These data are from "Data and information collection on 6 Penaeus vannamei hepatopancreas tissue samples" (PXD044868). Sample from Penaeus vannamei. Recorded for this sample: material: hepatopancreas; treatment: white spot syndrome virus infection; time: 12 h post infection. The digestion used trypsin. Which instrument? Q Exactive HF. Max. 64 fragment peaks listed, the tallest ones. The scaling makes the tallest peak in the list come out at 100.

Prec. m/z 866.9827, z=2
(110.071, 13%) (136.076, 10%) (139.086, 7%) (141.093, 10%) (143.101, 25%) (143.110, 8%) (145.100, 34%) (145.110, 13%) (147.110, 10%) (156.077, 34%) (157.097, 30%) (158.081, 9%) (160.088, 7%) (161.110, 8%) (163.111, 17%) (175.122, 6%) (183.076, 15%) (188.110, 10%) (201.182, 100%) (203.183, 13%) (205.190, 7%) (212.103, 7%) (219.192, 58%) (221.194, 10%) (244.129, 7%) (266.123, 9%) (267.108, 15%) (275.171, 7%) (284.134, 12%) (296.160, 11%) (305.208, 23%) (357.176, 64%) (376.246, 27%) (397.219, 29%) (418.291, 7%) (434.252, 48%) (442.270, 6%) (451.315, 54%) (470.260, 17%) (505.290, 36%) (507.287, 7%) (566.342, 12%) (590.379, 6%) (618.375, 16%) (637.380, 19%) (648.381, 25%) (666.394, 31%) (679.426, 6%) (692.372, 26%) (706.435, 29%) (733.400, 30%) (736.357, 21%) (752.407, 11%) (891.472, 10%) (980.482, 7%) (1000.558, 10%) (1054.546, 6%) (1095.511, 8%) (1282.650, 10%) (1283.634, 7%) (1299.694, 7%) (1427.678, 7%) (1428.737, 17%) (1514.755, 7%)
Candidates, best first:
1. [+304.2054]-EAIDGTYIDK[+304.2054] (99%)
Modified residues: an iTRAQ 8-plex tag on the N-terminus and an iTRAQ 8-plex tag on K10; Elemental formula: C63[13C]14H125N17[15N]2O25; Theoretical neutral mass: 1731.9504 Da; Error: +0.2 ppm; Share of listed intensity explained: 28%; Backbone bonds with an ion: 8 of 9; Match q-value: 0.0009; Protein: Small ribosomal subunit protein uS17 (C7M84_009445, A0A423T6V0); Residues: 44-53
Marked peaks: y1 451.32 | y2 566.34 | y3 679.43 | y6 1000.56 | y9 1299.69 | b1 434.25 | b2 505.29 | b3 618.38 | b4 733.40 | b6 891.47 | b7 1054.55 | b9 1282.65 | a3 590.38 | AIDG internal 357.18 | Y immonium 136.08